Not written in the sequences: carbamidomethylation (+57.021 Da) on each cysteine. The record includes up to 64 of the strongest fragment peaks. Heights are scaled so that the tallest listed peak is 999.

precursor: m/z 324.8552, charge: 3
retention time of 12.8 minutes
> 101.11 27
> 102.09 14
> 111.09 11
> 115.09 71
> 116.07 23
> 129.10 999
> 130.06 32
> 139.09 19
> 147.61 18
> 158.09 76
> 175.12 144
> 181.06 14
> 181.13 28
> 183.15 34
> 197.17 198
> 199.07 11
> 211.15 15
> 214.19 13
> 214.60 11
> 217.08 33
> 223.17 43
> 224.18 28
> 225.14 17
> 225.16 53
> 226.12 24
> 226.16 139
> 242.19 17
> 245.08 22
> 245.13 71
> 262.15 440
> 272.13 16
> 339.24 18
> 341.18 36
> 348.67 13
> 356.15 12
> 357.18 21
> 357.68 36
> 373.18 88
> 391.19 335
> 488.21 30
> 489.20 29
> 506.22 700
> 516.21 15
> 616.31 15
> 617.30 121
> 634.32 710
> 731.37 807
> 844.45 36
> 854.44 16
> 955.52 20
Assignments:
- 731.37: y(6)
- 634.32: y(5)
- 506.22: y(4)
- 262.15: y(2)
- 391.19: y(3)
- 175.12: y(1)
- 226.16: internal-PK
- 617.30: y(5)-NH3
- 373.18: y(3)-H2O
- 158.09: y(1)-NH3
- 245.13: y(2)-NH3
- 225.16: b(2)-NH3
- 844.45: y(7)
- 341.18: internal-PKD
- 357.68: y(6)-NH3 2+
- 183.15: internal-LP-CO
- 217.08: internal-ES
- 488.21: y(4)-H2O
- 489.20: y(4)-NH3
- 224.18: b(2)-H2O
- 101.11: a(1)
- 245.08: internal-DE
- 357.18: y(6)-H2O 2+
- 339.24: b(3)
- 242.19: b(2)
- 211.15: internal-LP
- 616.31: y(5)-H2O
- 214.19: a(2)
- 199.07: internal-ES-H2O
Ranked matches:
- KLPKDESR | almost certain, 99%
Monoisotopic mass: 971.5400 Da
Mass error: +3.9 ppm
Explained intensity: 72%
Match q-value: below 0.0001
Protein match: Electron transfer flavoprotein subunit alpha (etfA, A0A0B7GWC8)
Protein positions: 170-177
Observed mass: 971.544 Da

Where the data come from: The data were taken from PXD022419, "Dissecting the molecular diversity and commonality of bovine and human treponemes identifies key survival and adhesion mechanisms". Conditions of this sample: material: cell pellet. Proteolysis was carried out with trypsin. Acquired on Q Exactive.